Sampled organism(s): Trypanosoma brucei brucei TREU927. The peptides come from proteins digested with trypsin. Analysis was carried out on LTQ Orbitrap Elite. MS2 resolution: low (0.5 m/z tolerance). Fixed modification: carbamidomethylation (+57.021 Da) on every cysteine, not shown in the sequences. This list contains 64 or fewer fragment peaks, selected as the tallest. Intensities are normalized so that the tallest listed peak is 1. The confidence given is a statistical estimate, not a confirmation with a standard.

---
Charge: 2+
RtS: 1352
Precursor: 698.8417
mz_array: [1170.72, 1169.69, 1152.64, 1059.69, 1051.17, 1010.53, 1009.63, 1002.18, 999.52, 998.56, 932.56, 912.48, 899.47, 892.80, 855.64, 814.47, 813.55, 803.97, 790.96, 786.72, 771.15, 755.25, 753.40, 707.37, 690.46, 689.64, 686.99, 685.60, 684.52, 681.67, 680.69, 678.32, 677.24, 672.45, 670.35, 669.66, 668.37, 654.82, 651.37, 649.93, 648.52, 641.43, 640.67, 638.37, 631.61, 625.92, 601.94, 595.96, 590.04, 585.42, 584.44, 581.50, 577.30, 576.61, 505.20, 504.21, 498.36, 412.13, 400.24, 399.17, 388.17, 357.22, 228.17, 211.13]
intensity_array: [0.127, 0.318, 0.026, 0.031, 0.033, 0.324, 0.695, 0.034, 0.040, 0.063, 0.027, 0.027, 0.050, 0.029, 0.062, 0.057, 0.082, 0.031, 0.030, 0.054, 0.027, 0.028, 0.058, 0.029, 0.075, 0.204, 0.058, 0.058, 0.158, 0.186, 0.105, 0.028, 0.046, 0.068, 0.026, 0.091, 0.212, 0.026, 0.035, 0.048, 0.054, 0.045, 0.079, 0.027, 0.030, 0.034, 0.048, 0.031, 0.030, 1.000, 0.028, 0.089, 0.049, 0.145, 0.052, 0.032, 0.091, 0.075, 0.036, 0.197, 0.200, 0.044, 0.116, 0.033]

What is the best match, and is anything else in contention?
VQCPVEWVSHR
Posterior probability: 99%

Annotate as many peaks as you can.
399.17  y3
498.36  y4
684.52  y5
813.55  y6
912.48  y7
1009.63  y8
1169.69  y9
585.42  y9²⁺
228.17  b2
388.17  b3
584.44  b5
899.47  b7
998.56  b8
1152.64  y9-NH3
576.61  y9-H2O²⁺
211.13  b2-NH3
689.64  precursor-H2O²⁺
400.24  y3+i
685.60  y5+i
999.52  b8+i
1010.53  y8+i
1170.72  y9+i

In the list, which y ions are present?
y3, y4, y5, y6, y7, y8 and y9.

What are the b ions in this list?
b2, b3, b5, b7 and b8.

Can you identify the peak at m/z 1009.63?
mz=1009.63; ion=y8; description=the last 8 residues (PVEWVSHR), charge 1+